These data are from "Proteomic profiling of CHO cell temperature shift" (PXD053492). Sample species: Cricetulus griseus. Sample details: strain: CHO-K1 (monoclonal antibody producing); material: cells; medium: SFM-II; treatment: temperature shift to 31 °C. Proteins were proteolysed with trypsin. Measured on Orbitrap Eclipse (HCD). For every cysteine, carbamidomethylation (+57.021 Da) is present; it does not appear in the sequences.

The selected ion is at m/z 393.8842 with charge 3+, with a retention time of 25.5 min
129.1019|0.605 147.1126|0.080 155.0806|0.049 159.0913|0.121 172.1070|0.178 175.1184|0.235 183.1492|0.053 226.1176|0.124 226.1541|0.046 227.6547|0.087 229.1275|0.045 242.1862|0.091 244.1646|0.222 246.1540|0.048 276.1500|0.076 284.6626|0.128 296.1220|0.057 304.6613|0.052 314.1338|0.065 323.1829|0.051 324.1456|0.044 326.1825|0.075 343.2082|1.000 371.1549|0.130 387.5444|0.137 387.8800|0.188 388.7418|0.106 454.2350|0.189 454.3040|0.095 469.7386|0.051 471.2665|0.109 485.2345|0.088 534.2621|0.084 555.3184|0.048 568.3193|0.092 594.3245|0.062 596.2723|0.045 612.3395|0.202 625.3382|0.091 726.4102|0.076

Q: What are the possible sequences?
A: KLPSEGPQPAR
Confidence in the match: confident, 99%

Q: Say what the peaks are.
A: int. GP 155.0806; y3(2+) 172.1070; y1 175.1184; int. PQ 226.1176; y2-NH3 229.1275; b2 242.1862; y2 246.1540; y5-NH3(2+) 276.1500; y5(2+) 284.6626; int. PSE-H2O 296.1220; y6-NH3(2+) 304.6613; int. PSE 314.1338; y3-NH3 326.1825; y3 343.2082; int. PSEG 371.1549; precursor-H2O(3+) 387.8800; y4-NH3 454.2350; y9(2+) 469.7386; y4 471.2665; b5 555.3184; y5 568.3193; b6-H2O 594.3245; b6 612.3395; y6 625.3382

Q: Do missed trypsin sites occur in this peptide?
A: The enzyme failed to cut after K1, giving a count of 1.

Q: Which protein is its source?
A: Flavin reductase (NADPH) (Blvrb, A0A9J7JXS9), residues 39 to 49.

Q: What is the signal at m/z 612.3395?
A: m/z 612.3395 is b6: the first 6 residues (KLPSEG), charge 1+.